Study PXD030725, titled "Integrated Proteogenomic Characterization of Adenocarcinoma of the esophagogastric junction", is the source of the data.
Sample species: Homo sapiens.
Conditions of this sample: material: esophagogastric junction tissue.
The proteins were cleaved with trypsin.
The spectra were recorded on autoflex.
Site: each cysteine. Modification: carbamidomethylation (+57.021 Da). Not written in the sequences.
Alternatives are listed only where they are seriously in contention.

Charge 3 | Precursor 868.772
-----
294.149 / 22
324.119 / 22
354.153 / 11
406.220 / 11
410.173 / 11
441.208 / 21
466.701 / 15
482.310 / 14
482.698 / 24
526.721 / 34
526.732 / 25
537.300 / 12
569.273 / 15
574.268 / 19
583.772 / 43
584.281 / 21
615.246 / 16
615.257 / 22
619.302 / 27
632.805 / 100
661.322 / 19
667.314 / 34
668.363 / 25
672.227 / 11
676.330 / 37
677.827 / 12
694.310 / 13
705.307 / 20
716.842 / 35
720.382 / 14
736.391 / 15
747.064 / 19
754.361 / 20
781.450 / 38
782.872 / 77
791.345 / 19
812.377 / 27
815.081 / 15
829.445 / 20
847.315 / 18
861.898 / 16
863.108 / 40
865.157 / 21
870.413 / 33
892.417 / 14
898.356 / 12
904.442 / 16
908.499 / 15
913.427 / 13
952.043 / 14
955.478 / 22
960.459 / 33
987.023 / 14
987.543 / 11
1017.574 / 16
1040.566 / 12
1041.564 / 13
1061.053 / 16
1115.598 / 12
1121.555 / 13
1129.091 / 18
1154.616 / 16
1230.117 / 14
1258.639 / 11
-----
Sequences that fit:
#1 FNSHESAAHAIVSVNGTTIEGHVVK - probable, 90%
Molecular formula: C113H178N34O37
Bonds covered: 11 of 24
Species: Homo sapiens
Precursor neutral mass: 2603.294 Da
Order not fixed by the main ion series: F1-E5, S6-A10, G16-T17, E20-G21, H22-K25
Annotation: y4 at 482.310, y6 at 668.363, y7 at 781.450, y10 at 1040.566, y11 at 1154.616, y14 2+ at 720.382, b5 at 615.257, b10 2+ at 526.732, b12 2+ at 632.805, b13 2+ at 676.330, b15 2+ at 782.872, b17 2+ at 861.898, y20-NH3 2+ at 987.023, b9-NH3 2+ at 482.698, b11-H2O 2+ at 574.268, b13-H2O 2+ at 667.314, b14-H2O 2+ at 716.842, b19-NH3 2+ at 960.459, b22-H2O 2+ at 1121.555, p-NH3 3+ at 863.108, y10 isotope at 1041.564